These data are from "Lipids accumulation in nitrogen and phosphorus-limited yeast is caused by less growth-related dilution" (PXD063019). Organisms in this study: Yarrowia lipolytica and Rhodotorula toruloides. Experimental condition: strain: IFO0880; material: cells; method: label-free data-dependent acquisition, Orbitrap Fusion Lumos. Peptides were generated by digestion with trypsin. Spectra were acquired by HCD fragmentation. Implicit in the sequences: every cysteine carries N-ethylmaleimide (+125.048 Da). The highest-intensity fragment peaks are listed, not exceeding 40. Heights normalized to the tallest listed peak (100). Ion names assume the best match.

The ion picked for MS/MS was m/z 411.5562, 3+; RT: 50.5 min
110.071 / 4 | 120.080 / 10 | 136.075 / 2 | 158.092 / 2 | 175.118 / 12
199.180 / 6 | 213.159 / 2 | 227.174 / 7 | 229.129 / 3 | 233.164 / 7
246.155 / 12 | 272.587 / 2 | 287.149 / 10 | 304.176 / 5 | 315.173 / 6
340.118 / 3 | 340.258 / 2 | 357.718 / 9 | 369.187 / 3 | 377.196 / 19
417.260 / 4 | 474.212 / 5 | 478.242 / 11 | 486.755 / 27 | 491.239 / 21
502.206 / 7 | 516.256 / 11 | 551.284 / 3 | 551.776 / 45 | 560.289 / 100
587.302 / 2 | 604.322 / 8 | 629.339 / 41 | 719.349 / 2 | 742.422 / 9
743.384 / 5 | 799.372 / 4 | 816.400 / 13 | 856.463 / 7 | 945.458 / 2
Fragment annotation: 175.118 y1; 246.155 y2; 377.196 y3; 491.239 y4; 604.322 y5; 719.349 y6; 816.400 y7; 486.755 y8++; 560.289 y9++; 417.260 b3; 629.339 b5; 315.173 b5++; 742.422 b6; 856.463 b7; 158.092 y1-NH3; 229.129 y2-NH3; 474.212 y4-NH3; 799.372 y7-NH3; 478.242 y8-NH3++; 551.284 y9-H2O++; 551.776 y9-NH3++; 233.164 a2; 304.176 internal FR; 369.187 internal RPD; 516.256 internal FRPD; 120.080 Imm-F
Leading candidate: LFRPDLNMAR (0.99)
Modifications: none | Monoisotopic mass: 1231.6496 Da | Mass error: -2.3 ppm | Bond coverage: 9 of 9 | Neutral mass: 1231.647 Da